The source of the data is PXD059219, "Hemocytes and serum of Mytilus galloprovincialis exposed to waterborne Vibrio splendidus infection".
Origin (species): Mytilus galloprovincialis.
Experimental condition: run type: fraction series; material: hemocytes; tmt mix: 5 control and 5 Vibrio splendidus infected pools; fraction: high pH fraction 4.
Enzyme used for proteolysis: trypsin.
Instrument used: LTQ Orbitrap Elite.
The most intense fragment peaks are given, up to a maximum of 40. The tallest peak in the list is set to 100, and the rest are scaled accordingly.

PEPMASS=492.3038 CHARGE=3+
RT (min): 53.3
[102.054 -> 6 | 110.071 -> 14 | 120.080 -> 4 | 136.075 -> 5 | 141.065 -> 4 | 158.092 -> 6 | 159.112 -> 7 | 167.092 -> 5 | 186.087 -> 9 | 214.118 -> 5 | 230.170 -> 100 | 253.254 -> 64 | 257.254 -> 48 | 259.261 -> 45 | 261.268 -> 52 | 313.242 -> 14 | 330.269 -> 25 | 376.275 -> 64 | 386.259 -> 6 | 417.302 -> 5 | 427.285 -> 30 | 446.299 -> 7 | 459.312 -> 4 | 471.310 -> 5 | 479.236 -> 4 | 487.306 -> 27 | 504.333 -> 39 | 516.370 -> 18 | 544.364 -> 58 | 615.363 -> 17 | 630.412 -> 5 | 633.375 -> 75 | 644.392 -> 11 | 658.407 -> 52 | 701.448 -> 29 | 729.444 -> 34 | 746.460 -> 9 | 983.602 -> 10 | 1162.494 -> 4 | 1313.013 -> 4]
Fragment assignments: 376.275 = y(1) | 504.333 = y(2) | 633.375 = y(3) | 746.460 = y(4) | 544.364 = b(3) | 658.407 = b(4) | 729.444 = b(5) | 487.306 = y(2)-NH3 | 615.363 = y(3)-H2O | 427.285 = b(2)-H2O | 330.269 = a(1) | 417.302 = a(2) | 516.370 = a(3) | 630.412 = a(4) | 701.448 = a(5) | 158.092 = internal NA-CO | 186.087 = internal NA | 214.118 = internal VN | 102.054 = E immonium | 230.170 = intact tag
Possible identities:
- K[TMT6plex]SVNAIEQK[TMT6plex] [0.90]
Mods: a TMT 6/10/11-plex tag on K1 and a TMT 6/10/11-plex tag on K9; Formula: C59[13C]8H117N15[15N]2O19; Calculated monoisotopic mass: 1473.8921 Da; Share of listed intensity explained: 66%; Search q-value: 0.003; Observed mass: 1473.890 Da